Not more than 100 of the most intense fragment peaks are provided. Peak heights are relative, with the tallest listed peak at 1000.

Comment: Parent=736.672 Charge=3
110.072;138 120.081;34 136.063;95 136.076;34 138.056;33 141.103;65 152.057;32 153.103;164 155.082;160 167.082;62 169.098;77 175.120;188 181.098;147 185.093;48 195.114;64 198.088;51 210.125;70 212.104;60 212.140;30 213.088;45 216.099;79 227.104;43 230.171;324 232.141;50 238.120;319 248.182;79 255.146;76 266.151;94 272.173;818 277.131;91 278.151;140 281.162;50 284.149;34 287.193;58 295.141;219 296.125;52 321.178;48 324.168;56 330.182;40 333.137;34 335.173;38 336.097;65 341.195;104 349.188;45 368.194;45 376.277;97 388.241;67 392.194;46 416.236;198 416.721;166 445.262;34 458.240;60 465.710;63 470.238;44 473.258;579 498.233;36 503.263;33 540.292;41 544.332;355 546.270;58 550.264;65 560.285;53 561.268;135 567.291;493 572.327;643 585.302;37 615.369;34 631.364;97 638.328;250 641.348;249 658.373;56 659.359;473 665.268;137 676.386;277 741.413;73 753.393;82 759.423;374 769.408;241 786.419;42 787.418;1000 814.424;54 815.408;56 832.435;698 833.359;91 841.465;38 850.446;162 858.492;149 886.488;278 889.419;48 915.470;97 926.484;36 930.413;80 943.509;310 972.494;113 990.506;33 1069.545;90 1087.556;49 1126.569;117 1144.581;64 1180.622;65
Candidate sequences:
* [TMT6plex]-GEGVSQVGPGT[Phospho]PPAPES[Phospho]PR | near certain, 99%
Matched intensity: 69% | Bond coverage: 13 of 18 | Stretches of unproven order: P9-T11, P13-A14, P15-S17
Peak annotations:
175.120	y1
272.173	y2
665.268	y5
333.137	y5^2
833.359	y7
930.413	y8
465.710	y8^2
287.193	b1
416.236	b2
473.258	b3
572.327	b4
659.359	b5
787.418	b6
886.488	b7
943.509	b8
255.146	y2-17
341.195	y3-98
470.238	y4-98
567.291	y5-98
284.149	y5-98^2
638.328	y6-98
368.194	y7-98^2
832.435	y8-98
416.721	y8-98^2
641.348	b5-18
769.408	b6-18
926.484	b8-17
1180.622	b11-98
388.241	a2
445.262	a3
544.332	a4
631.364	a5
759.423	a6
858.492	a7
141.103	int PA-28
155.082	int GP
169.098	int PA
195.114	int PP
198.088	int SQ-18
212.104	int GPG
216.099	int SQ
227.104	int PE
266.151	int PPA
336.097	int PGT[Phospho]
230.171	tag ion

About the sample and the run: The sample was prepared from Mus musculus. The sample: strain: C57BL/6J; material: pancreatic islets.